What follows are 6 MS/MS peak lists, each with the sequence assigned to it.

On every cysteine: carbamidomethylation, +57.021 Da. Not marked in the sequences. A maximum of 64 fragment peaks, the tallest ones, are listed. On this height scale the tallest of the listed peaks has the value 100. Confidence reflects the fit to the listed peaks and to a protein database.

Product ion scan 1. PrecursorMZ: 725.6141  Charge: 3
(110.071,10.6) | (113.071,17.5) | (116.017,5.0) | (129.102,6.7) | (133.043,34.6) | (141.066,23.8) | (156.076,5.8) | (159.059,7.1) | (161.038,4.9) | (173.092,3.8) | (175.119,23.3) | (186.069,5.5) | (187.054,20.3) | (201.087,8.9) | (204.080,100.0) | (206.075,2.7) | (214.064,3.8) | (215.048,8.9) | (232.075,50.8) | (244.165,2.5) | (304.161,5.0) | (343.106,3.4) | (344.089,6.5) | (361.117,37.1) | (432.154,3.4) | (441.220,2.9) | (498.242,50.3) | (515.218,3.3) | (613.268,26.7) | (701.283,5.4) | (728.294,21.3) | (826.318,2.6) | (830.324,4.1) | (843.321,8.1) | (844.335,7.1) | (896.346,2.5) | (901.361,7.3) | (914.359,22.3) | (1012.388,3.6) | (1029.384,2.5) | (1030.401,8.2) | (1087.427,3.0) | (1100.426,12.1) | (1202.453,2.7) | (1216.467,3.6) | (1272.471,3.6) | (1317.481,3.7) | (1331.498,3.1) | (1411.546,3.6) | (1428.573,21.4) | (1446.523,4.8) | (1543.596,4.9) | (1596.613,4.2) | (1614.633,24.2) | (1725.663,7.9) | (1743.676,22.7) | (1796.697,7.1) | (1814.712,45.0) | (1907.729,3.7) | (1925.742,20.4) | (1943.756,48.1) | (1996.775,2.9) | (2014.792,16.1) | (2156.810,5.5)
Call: CAEAEADRGDADADDDGHER (very strong)
Intensity explained: 78%; Bonds covered: 18 of 19; Measured neutral mass: 2173.820 Da
Annotation: 110.071: Imm-H | 133.043: a(1) | 173.092: int. AE-CO | 175.119: y(1) | 201.087: int. AE | 204.080: a(2) | 214.064: b(2)-H2O | 232.075: b(2) | 304.161: y(2) | 343.106: b(3)-H2O | 361.117: b(3) | 432.154: b(4) | 441.220: y(3) | 498.242: y(4) | 613.268: y(5) | 728.294: y(6) | 843.321: y(7) | 896.346: y(8)-H2O | 914.359: y(8) | 1029.384: y(9) | 1100.426: y(10) | 1272.471: y(12) | 1411.546: y(13)-NH3 | 1428.573: y(13) | 1543.596: y(14) | 1596.613: y(15)-H2O | 1614.633: y(15) | 1725.663: y(16)-H2O | 1743.676: y(16) | 1796.697: y(17)-H2O | 1814.712: y(17) | 1925.742: y(18)-H2O | 1943.756: y(18) | 1996.775: y(19)-H2O | 2014.792: y(19)

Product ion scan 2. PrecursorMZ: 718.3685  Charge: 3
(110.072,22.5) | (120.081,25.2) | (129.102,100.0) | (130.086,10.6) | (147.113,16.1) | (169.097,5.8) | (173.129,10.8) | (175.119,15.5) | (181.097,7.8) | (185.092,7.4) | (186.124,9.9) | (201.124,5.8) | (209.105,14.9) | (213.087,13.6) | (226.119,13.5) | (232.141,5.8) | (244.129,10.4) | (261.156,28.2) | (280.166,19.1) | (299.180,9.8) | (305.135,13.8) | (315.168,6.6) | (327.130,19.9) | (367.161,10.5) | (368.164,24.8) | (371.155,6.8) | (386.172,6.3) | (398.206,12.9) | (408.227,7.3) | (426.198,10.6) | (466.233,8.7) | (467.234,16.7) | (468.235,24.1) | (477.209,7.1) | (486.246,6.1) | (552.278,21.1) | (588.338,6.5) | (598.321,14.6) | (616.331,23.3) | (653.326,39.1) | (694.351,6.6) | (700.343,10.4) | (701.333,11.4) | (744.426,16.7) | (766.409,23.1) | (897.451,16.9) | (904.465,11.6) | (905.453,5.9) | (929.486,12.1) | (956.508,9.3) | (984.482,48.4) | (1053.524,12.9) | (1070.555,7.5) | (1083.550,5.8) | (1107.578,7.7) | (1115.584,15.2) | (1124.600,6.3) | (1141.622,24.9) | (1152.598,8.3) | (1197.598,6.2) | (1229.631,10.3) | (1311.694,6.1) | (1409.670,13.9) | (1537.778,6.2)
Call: KGETTVKPDNVSMITSGFNK (very strong)
Intensity explained: 62%; Bonds covered: 14 of 19; Measured neutral mass: 2152.084 Da
Annotation: 120.081: Imm-F | 129.102: y(1)-H2O | 130.086: y(1)-NH3 | 147.113: y(1) | 169.097: b(2)-NH3 | 173.129: int. TV-CO | 185.092: int. PD-CO | 186.124: b(2) | 201.124: int. TV | 213.087: int. PD | 244.129: y(2)-NH3 | 261.156: y(2) | 315.168: b(3) | 327.130: int. PDN | 398.206: b(4)-H2O | 408.227: y(3) | 426.198: int. PDNV | 552.278: y(5) | 588.338: a(6) | 598.321: b(6)-H2O | 616.331: b(6) | 653.326: y(6) | 694.351: b(13)²⁺ | 744.426: b(7) | 766.409: y(7) | 897.451: y(8) | 956.508: b(9) | 984.482: y(9) | 1053.524: b(10)-NH3 | 1070.555: b(10) | 1083.550: y(10) | 1152.598: b(11)-NH3 | 1197.598: y(11) | 1409.670: y(13) | 1537.778: y(14)

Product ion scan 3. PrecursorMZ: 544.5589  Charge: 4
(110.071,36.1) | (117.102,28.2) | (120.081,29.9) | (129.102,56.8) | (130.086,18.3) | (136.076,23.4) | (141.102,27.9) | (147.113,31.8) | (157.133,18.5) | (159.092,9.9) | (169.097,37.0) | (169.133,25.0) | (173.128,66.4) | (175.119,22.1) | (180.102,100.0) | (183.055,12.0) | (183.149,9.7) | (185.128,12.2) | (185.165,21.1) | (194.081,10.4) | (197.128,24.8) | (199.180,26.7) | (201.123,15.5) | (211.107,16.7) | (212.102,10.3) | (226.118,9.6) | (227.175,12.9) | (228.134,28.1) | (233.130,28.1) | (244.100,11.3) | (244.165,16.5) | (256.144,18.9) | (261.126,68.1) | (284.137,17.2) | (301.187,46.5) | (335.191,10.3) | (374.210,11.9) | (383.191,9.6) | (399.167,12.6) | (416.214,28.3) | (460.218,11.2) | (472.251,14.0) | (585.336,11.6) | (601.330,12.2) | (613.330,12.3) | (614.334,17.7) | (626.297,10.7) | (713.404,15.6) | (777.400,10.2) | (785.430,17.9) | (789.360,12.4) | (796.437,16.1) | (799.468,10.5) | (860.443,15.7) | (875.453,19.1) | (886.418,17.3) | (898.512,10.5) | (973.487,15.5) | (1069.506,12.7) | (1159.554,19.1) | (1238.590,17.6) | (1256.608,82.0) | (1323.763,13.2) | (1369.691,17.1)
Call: VQPAVDNKPVSLQTILHTSK (strong)
Intensity explained: 17%; Bonds covered: 7 of 19; Measured neutral mass: 2174.206 Da
Annotation: 110.071: Imm-H | 129.102: y(1)-H2O | 130.086: y(1)-NH3 | 147.113: y(1) | 211.107: b(2)-NH3 | 228.134: b(2) | 335.191: y(3) | 472.251: y(4) | 585.336: y(5) | 799.468: y(7) | 1323.763: y(12)

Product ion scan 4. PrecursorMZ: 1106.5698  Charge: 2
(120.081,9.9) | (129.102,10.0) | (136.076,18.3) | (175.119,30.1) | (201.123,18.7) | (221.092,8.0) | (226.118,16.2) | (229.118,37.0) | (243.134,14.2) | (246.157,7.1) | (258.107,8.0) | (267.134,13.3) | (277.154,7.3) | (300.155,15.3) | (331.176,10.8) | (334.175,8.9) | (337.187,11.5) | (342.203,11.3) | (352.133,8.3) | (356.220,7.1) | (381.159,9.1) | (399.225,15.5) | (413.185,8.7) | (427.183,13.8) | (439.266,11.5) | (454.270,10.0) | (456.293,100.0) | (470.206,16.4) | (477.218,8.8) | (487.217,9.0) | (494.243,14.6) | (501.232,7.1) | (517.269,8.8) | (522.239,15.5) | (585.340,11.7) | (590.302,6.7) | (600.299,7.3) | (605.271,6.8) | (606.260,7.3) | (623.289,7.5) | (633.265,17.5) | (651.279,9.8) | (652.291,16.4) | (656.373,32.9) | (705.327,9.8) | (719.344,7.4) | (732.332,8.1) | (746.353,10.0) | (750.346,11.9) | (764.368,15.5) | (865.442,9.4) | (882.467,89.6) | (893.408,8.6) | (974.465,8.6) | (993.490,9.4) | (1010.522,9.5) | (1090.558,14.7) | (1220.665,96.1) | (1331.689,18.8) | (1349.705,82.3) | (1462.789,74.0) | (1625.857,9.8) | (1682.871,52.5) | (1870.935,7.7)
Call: VELGMGYLELPQPEAEPLAR (very strong)
Intensity explained: 76%; Bonds covered: 15 of 19; Measured neutral mass: 2211.125 Da
Annotation: 136.076: Imm-Y | 175.119: y(1) | 201.123: a(2) | 221.092: int. GY | 226.118: int. PQ | 229.118: b(2) | 243.134: int. EL | 246.157: y(2) | 277.154: int. YL | 300.155: int. ELG | 334.175: int. GYL | 342.203: b(3) | 352.133: int. MGY | 356.220: int. LEL | 399.225: b(4) | 427.183: int. PEAE | 439.266: y(4)-NH3 | 456.293: y(4) | 585.340: y(5) | 652.291: int. PQPEAE | 656.373: y(6) | 732.332: b(7)-H2O | 750.346: b(7) | 865.442: y(8)-NH3 | 882.467: y(8) | 974.465: b(9)-H2O | 993.490: y(9)-NH3 | 1010.522: y(9) | 1090.558: y(10)-NH3 | 1220.665: y(11) | 1331.689: y(12)-H2O | 1349.705: y(12) | 1462.789: y(13) | 1625.857: y(14) | 1682.871: y(15) | 1870.935: y(17)

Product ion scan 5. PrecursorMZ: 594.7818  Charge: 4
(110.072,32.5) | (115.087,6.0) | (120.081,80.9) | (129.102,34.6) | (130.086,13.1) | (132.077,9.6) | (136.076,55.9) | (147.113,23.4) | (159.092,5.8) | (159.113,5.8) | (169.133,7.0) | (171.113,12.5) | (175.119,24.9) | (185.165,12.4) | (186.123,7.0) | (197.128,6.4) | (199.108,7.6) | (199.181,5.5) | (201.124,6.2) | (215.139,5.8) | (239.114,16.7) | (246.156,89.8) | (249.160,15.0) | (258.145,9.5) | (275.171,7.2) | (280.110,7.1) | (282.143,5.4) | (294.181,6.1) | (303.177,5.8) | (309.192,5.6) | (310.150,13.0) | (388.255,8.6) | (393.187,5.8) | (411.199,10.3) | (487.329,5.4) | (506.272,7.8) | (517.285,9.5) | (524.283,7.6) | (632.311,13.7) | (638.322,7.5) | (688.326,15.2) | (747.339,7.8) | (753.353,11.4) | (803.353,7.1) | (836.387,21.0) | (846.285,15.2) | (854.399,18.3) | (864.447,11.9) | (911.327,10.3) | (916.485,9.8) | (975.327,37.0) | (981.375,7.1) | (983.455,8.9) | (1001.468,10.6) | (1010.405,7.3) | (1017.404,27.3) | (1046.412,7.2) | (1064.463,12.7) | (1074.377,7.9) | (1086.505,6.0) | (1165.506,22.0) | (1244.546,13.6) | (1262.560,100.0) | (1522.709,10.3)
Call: THATLNDTFLPTTTDDDRDAR (very strong)
Intensity explained: 59%; Bonds covered: 16 of 20; Measured neutral mass: 2375.098 Da
Annotation: 110.072: Imm-H | 120.081: Imm-F | 171.113: int. PT-CO | 175.119: y(1) | 197.128: int. TL-H2O | 199.108: int. PT | 215.139: int. TL | 239.114: b(2) | 246.156: y(2) | 310.150: b(3) | 393.187: b(4)-H2O | 411.199: b(4) | 506.272: b(5)-H2O | 517.285: y(4) | 524.283: b(5) | 632.311: y(5) | 638.322: b(6) | 688.326: y(12)²⁺ | 747.339: y(6) | 753.353: b(7) | 836.387: b(8)-H2O | 854.399: b(8) | 983.455: y(17)²⁺ | 1001.468: b(9) | 1064.463: y(9) | 1165.506: y(10) | 1244.546: y(11)-H2O | 1262.560: y(11) | 1522.709: y(13)

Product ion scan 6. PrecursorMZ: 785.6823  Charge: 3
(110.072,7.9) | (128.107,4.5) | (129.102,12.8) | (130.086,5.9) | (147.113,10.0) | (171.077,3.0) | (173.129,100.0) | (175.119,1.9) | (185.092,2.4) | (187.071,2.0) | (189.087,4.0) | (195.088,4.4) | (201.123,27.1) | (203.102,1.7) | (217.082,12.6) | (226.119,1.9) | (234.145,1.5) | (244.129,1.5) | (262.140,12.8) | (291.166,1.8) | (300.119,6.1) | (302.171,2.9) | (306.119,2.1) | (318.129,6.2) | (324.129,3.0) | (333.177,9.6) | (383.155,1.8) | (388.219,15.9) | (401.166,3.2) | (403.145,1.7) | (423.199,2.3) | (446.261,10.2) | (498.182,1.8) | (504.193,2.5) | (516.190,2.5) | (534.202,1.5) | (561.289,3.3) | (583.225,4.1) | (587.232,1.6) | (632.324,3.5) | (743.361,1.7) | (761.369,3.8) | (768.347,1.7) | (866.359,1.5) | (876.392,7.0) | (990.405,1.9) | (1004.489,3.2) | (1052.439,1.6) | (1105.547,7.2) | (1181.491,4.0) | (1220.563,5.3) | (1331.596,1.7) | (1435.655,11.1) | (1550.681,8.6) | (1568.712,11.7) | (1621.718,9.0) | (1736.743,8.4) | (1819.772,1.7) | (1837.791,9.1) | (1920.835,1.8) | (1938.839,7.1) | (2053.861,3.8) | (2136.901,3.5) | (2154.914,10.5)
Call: TVTDTTDADSQDTKDEADLADK (very strong)
Intensity explained: 79%; Bonds covered: 19 of 21; Measured neutral mass: 2354.025 Da
Annotation: 129.102: y(1)-H2O | 130.086: y(1)-NH3 | 147.113: y(1) | 173.129: a(2) | 185.092: int. TT-H2O | 187.071: int. DA | 189.087: int. TD-CO | 201.123: b(2) | 203.102: int. TT | 217.082: int. TD | 244.129: y(2)-H2O | 262.140: y(2) | 300.119: int. TDT-H2O | 302.171: b(3) | 318.129: int. TDT | 333.177: y(3) | 403.145: int. TDAD | 446.261: y(4) | 561.289: y(5) | 632.324: y(6) | 743.361: y(7)-H2O | 761.369: y(7) | 876.392: y(8) | 1004.489: y(9) | 1105.547: y(10) | 1220.563: y(11) | 1331.596: y(12)-NH3 | 1435.655: y(13) | 1550.681: y(14) | 1621.718: y(15) | 1736.743: y(16) | 1819.772: y(17)-H2O | 1837.791: y(17) | 1920.835: y(18)-H2O | 1938.839: y(18) | 2053.861: y(19) | 2136.901: y(20)-H2O | 2154.914: y(20)

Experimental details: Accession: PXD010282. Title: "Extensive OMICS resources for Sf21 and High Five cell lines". Organisms in this study: Spodoptera frugiperda and Trichoplusia ni. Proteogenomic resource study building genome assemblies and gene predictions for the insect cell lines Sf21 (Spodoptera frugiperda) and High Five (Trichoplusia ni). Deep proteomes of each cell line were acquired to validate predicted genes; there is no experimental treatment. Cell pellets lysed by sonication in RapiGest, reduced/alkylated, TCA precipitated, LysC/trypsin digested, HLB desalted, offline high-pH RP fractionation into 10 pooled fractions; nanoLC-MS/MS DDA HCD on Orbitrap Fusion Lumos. The proteins had been digested by trypsin. Note that fragments of known charge are reported as if singly charged.